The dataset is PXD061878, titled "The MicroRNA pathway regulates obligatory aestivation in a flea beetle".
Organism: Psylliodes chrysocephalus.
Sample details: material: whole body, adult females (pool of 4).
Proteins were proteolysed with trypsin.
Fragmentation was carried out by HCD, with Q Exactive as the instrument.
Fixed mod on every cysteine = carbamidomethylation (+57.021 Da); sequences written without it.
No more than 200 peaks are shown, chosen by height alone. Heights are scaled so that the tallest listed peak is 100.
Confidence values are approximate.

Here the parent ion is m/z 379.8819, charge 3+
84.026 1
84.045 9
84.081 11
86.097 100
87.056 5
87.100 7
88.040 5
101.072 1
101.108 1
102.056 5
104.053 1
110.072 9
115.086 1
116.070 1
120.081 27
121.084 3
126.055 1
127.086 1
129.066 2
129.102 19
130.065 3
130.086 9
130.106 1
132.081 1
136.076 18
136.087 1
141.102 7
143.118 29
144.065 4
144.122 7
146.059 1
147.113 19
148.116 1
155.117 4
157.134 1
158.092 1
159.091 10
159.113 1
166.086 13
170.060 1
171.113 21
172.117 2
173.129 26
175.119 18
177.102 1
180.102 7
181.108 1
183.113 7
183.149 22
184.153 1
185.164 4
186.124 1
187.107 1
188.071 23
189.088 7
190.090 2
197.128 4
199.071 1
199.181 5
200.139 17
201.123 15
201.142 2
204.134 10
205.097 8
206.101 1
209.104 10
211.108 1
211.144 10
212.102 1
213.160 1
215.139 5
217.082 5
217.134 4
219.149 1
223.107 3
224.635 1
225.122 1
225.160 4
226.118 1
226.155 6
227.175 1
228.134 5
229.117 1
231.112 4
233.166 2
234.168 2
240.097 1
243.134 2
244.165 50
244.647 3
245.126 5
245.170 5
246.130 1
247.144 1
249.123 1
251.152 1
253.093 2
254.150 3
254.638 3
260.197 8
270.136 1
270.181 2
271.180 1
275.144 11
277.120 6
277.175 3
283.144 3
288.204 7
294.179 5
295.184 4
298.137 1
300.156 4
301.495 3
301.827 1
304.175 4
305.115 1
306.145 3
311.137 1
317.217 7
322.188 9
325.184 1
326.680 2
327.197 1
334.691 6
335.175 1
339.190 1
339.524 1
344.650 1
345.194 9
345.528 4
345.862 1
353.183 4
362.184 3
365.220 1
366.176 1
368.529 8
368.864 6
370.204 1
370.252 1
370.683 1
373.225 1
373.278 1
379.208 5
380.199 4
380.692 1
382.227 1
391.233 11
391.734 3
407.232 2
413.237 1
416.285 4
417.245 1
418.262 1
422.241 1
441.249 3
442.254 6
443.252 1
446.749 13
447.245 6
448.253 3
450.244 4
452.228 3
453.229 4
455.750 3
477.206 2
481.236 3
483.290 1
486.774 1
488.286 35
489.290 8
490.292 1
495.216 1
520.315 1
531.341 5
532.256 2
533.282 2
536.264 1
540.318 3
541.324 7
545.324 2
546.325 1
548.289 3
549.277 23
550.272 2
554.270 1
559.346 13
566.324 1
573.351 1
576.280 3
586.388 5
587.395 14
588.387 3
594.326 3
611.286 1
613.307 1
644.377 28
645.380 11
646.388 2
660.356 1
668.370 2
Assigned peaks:
147.113: y1
204.134: y2
317.217: y3
159.113: y3^2+
416.285: y4
277.175: y5^2+
668.370: y6
334.691: y6^2+
391.233: y7^2+
455.750: y8^2+
228.134: b2
129.102: y1-18
130.086: y1-17
186.124: y2-18
187.107: y2-17
382.227: y7-18^2+
446.749: y8-18^2+
447.245: y8-17^2+
211.108: b2-17
453.229: b4-17
87.056: a1
200.139: a2
270.181: internal VLG
366.176: internal LDH
495.216: internal ELDH
84.045: imm E-18
84.081: imm K-17
86.097: imm L/I
88.040: imm D
101.108: imm K
102.056: imm E
110.072: imm H
87.100: imm L/I isotope
130.106: y1-18 isotope
148.116: y1 isotope
201.142: a2 isotope
391.734: y7^2+ isotope
Proposed sequence: NLELDHVLGK [95%]
PTMs: none
Elemental formula: C50H84N14O16
Calculated monoisotopic mass: 1136.6190 Da
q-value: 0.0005
Taxon: Psylliodes chrysocephalus
Measured neutral mass: 1136.624 Da
Specificity: one end was not made by the enzyme
Order not shown by the fragments: N1-L2